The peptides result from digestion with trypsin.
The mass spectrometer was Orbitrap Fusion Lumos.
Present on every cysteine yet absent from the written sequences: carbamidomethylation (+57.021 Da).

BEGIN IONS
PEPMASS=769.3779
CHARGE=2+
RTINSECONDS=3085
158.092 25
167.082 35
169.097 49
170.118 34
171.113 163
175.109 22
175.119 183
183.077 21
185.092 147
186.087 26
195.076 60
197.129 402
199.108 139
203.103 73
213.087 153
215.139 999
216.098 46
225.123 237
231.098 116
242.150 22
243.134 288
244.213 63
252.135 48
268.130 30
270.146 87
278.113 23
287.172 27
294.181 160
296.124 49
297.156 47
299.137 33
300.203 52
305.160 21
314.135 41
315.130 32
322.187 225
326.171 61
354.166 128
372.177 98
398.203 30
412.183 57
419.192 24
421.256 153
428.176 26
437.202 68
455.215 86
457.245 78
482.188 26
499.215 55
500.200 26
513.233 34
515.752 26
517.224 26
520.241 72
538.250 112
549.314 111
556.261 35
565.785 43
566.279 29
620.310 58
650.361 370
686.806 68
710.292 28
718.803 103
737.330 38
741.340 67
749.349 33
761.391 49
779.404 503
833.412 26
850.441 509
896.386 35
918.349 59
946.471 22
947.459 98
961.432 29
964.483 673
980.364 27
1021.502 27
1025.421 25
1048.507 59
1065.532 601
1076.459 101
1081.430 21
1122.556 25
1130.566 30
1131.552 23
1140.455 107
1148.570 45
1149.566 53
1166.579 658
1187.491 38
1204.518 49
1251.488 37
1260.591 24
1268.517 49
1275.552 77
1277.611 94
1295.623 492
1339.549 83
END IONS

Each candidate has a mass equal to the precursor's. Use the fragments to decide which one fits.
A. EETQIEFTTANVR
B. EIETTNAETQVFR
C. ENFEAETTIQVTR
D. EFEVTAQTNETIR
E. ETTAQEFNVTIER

Answer B: EIETTNAETQVFR. b and y ions that find a matching peak: 1 for A, 13 for B, 1 for C, 1 for D and 2 for E.

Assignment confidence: 0.99
What each peak is:
158.092,y1-17
175.109,int TT-28
175.119,y1
185.092,int TT-18
186.087,int NA
203.103,int TT
213.087,int ET-18
215.139,a2
216.098,int TN
225.123,b2-18
231.098,int ET
243.134,b2
305.160,y2-17
315.130,int NAE
322.187,y2
354.166,b3-18
372.177,b3
421.256,y3
455.215,b4-18
549.314,y4
556.261,b5-18
650.361,y5
741.340,b7-18
761.391,y6-18
779.404,y6
833.412,y7-17
850.441,y7
946.471,y8-18
947.459,y8-17
964.483,y8
1048.507,y9-17
1065.532,y9
1148.570,y10-18
1149.566,y10-18 iso1
1166.579,y10
1277.611,y11-18
1295.623,y11
Looks chimeric with: TPAQDEM[+15.9949]EYYFK, charge 2, m/z 769.33; its peaks: b2 199.108, b3 270.146, y2 294.181, b4 398.203, y3 457.245, b5 513.233, y4 620.310, y5 749.349, y6 896.386, b8 918.349, y7 1025.421, y8 1140.455, y9 1268.517, y10 1339.549